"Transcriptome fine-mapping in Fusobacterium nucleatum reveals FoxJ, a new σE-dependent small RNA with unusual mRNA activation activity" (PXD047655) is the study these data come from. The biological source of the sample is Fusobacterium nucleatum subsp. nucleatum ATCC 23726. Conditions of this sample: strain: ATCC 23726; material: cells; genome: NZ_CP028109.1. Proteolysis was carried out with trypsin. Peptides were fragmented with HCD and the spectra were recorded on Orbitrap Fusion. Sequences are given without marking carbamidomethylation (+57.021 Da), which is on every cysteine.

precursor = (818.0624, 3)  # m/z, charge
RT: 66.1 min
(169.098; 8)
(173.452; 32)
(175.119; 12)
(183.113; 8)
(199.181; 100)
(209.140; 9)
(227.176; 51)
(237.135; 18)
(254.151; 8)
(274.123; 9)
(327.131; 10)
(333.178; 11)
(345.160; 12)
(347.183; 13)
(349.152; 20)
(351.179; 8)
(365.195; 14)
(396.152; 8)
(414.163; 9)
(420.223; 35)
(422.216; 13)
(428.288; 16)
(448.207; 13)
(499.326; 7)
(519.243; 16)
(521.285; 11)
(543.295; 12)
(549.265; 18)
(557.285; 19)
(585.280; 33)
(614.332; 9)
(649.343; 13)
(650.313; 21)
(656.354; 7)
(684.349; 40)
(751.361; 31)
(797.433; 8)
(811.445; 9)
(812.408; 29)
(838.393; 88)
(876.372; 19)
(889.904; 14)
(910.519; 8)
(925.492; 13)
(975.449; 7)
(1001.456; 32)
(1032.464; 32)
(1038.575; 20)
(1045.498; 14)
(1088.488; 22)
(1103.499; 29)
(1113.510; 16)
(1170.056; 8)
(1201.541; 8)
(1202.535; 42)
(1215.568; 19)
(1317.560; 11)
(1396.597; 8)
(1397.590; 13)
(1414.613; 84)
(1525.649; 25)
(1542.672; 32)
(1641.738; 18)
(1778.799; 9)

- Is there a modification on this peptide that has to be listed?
  No.

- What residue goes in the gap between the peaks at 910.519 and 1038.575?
  With a residue mass of 128.059, glutamine (Q) matches the gap of 128.056.

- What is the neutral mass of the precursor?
  Applying (m/z − 1.00728) × 3 yields 2451.165 Da.

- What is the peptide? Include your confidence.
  {"ILYANVHVQPDNSYSTTESGTR": "99%"}

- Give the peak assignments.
  175.119,y(1)
420.223,y(4)
549.265,y(5)
650.313,y(6)
751.361,y(7)
838.393,y(8)
1001.456,y(9)
1088.488,y(10)
1202.535,y(11)
1317.560,y(12)
1414.613,y(13)
1542.672,y(14)
1641.738,y(15)
1778.799,y(16)
889.904,y(16)++
1113.510,y(20)++
1170.056,y(21)++
227.176,b(2)
811.445,b(7)
910.519,b(8)
1038.575,b(9)
1396.597,y(13)-H2O
1397.590,y(13)-NH3
1525.649,y(14)-NH3
199.181,a(2)
209.140,VH-CO internal
237.135,VH internal
327.131,PDN internal
349.152,YAN internal
351.179,NVH internal
365.195,HVQ internal
414.163,PDNS internal
422.216,ANVH internal

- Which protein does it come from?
  DNA integrity scanning protein DisA (disA, Q8RGW9), residues 81 to 102.

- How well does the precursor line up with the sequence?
  The calculated m/z equals 818.0628; accordingly, the error equals -0.5 ppm.